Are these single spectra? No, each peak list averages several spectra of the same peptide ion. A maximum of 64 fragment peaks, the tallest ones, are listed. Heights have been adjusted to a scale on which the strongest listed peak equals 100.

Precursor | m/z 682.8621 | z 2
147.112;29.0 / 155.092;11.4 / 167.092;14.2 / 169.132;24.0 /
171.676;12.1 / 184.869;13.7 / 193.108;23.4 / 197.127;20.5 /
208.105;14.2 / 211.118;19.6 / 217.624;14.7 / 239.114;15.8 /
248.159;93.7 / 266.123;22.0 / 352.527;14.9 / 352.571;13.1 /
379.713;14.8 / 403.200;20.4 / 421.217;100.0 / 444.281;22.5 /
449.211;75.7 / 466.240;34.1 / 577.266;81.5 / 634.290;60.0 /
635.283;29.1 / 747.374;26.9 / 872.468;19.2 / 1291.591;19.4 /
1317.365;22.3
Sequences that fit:
1) E[-18.0106]VTHQGLSSPVTK 99%
Mods: cyclisation to pyroglutamate on E1
Calculated mass: 1363.7096 Da
Explained intensity: 74%
Cleavages seen: 7 of 12
Matched peaks: 147.112 -> y1, 248.159 -> y2, 444.281 -> y4, 449.211 -> b4, 577.266 -> b5, 634.290 -> b6, 747.374 -> b7, 421.217 -> a4, 169.132 -> internal PV-CO, 197.127 -> internal PV, 211.118 -> internal TH-CO, 239.114 -> internal TH, 266.123 -> internal HQ, 466.240 -> internal VTHQ, 635.283 -> b6 iso1

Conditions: Dissociation method: HCD.